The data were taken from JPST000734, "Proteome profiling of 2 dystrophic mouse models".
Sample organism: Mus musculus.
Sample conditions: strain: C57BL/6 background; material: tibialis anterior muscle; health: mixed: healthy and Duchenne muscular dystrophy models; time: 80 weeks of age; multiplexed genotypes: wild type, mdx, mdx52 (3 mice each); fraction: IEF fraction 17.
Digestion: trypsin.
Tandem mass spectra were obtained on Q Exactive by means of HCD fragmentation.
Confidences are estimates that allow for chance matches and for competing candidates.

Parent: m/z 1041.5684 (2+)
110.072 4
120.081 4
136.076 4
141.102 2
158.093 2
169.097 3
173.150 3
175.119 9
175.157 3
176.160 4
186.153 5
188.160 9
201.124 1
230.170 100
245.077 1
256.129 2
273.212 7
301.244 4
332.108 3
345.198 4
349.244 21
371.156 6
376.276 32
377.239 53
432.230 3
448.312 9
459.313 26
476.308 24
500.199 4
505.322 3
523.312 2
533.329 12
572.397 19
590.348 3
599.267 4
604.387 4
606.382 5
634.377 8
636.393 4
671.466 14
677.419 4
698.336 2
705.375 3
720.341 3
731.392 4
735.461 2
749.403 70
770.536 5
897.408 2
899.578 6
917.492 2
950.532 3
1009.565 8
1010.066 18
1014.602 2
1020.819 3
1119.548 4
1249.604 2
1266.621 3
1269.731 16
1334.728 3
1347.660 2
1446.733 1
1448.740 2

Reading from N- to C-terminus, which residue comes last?
The residue is lysine (K).

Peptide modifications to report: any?
Yes, it bears a TMT 6/10/11-plex tag on the N-terminus, oxidation on M14 and a TMT 6/10/11-plex tag on K15.

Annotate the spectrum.
  376.28 y1+ +K[TMT6plex]
  523.31 y2+ +M[Oxidation]
  636.39 y3+ +L
  735.46 y4+ +V
  1448.74 y11+
  377.24 b1+ +[TMT6plex]-F
  476.31 b2+ +V
  533.33 b3+ +G
  634.38 b4+ +T
  749.40 b5+ +D
  917.49 b7+ +PA
  1119.55 b9+ +SD
  1347.66 b11+ +EV
  1446.73 b12+ +V
  459.31 y2-CH4SO+
  572.40 y3-CH4SO+
  671.47 y4-CH4SO+
  770.54 y5-CH4SO+
  899.58 y6-CH4SO+
  1014.60 y7-CH4SO+
  1269.73 y10-CH4SO+
  731.39 b5-H2O+
  349.24 a1+
  448.31 a2+
  606.38 a4+
  1009.57 precursor-CH4SO++
  141.10 int. PA-CO
  169.10 int. PA
  245.08 int. DE
  256.13 int. PAS
  332.11 int. SDE
  371.16 int. GTDP
  500.20 int. PASDE
  599.27 int. PASDEV
  120.08 imm. F
  230.17 tag ion
  1010.07 precursor-CH4SO++ iso1

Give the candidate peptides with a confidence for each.
[TMT6plex]-FVGTDPASDEVVLM[Oxidation]K[TMT6plex] 99%

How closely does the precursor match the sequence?
The calculated m/z equals 1041.5633; accordingly, the error equals +4.9 ppm.